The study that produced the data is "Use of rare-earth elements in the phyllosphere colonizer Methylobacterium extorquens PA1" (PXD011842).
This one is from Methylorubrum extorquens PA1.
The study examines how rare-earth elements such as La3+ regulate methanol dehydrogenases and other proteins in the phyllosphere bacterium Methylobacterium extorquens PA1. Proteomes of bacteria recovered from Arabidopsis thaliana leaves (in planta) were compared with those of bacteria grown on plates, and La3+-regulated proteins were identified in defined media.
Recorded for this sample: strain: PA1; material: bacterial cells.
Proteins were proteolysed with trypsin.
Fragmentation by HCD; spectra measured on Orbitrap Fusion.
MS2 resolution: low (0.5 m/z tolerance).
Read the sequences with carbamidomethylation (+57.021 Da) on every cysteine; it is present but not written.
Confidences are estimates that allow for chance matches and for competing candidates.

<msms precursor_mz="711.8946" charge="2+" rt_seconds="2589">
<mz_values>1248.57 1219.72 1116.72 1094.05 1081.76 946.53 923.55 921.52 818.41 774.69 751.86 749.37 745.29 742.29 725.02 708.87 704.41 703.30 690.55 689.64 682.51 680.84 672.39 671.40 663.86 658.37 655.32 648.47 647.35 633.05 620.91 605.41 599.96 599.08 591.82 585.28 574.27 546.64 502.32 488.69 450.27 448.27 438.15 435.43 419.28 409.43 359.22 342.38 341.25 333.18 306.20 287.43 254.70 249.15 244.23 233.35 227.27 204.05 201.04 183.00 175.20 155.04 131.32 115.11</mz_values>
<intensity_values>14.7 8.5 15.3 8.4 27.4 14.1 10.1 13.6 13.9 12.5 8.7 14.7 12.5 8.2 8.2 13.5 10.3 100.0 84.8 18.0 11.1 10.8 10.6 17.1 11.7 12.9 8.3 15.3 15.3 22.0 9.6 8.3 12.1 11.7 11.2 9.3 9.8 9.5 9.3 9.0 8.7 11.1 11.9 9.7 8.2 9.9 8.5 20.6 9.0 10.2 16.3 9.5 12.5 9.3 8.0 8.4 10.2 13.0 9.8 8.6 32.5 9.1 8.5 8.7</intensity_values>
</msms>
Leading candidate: unassigned
Measured neutral mass: 1421.775 Da